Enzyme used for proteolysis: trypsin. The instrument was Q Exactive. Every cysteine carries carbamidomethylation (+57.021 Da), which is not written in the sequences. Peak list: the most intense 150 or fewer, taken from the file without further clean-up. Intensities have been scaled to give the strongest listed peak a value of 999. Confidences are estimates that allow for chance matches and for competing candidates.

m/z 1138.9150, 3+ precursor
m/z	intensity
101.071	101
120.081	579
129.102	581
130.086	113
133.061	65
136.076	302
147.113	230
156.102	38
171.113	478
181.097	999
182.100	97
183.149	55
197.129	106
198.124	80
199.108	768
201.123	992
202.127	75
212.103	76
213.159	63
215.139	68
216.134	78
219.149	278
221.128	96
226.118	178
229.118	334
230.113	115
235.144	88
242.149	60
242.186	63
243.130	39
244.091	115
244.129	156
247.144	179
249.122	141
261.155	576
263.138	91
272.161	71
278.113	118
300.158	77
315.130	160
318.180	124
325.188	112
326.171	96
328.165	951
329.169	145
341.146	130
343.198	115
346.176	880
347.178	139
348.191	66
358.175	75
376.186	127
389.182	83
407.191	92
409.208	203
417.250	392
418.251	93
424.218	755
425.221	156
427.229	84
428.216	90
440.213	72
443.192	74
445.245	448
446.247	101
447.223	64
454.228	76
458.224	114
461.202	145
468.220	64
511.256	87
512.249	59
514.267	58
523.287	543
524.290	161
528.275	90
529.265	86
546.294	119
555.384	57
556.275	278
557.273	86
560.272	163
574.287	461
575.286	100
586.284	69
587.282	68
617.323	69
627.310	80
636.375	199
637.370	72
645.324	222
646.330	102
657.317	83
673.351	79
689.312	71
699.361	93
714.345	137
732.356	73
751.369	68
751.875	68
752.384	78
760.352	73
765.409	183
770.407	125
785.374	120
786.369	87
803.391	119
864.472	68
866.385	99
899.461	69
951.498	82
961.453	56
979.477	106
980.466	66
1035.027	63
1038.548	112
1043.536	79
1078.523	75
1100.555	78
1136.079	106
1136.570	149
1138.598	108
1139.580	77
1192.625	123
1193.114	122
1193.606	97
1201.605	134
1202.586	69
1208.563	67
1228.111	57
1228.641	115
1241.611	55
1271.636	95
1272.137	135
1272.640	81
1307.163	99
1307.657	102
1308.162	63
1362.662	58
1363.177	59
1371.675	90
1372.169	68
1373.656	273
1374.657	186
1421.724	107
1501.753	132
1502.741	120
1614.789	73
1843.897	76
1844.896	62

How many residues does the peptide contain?
The peptide has 31 residues.

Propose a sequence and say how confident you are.
DIPTFVEASAIADQITQLKGDYSSVEIVYNK
Confidence: confident

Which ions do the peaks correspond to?
| m/z | ion |
|---|---|
| 147.113 | y1 |
| 261.155 | y2 |
| 424.218 | y3 |
| 523.287 | y4 |
| 636.375 | y5 |
| 765.409 | y6 |
| 864.472 | y7 |
| 951.498 | y8 |
| 1038.548 | y9 |
| 1201.605 | y10 |
| 1373.656 | y12 |
| 1501.753 | y13 |
| 751.369 | y13++ |
| 1100.555 | y19++ |
| 1136.079 | y20++ |
| 1192.625 | y21++ |
| 1271.636 | y23++ |
| 1307.163 | y24++ |
| 1371.675 | y25++ |
| 229.118 | b2 |
| 326.171 | b3 |
| 574.287 | b5 |
| 673.351 | b6 |
| 129.102 | y1-H2O |
| 130.086 | y1-NH3 |
| 244.129 | y2-NH3 |
| 407.191 | y3-NH3 |
| 511.256 | y9-NH3++ |
| 1362.662 | y25-H2O++ |
| 409.208 | b4-H2O |
| 556.275 | b5-H2O |
| 201.123 | a2 |
| 546.294 | a5 |
| 212.103 | internal ASA-H2O |
| 230.113 | internal ASA |
| 272.161 | internal SAI |
| 315.130 | internal ADQ |
| 325.188 | internal QIT-H2O |
| 328.165 | internal PTF-H2O |
| 343.198 | internal QIT |
| 346.176 | internal PTF |
| 348.191 | internal TFV |
| 358.175 | internal FVE-H2O |
| 376.186 | internal FVE |
| 428.216 | internal IADQ |
| 445.245 | internal PTFV |
| 447.223 | internal FVEA |
| 458.224 | internal DQIT |
| 645.324 | internal PTFVEA |
| 101.071 | Q immonium |
| 120.081 | F immonium |
| 136.076 | Y immonium |
| 202.127 | a2 isotope |
| 329.169 | internal PTF-H2O isotope |
| 347.178 | internal PTF isotope |
| 425.221 | y3 isotope |
| 446.247 | internal PTFV isotope |
| 524.290 | y4 isotope |
| 557.273 | b5-H2O isotope |
| 575.286 | b5 isotope |
| 646.330 | internal PTFVEA isotope |
| 751.875 | y13++ isotope |
| 1272.137 | y23++ isotope |
| 1272.640 | y23++ 2nd isotope |
| 1307.657 | y24++ isotope |
| 1308.162 | y24++ 2nd isotope |
| 1372.169 | y25++ isotope |
| 1374.657 | y12 isotope |

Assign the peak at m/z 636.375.
What appears at m/z 636.375 is y5, namely the last 5 residues (IVYNK), charge 1+.

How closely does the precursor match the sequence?
The m/z calculates to 1138.9154, so the error is -0.3 ppm.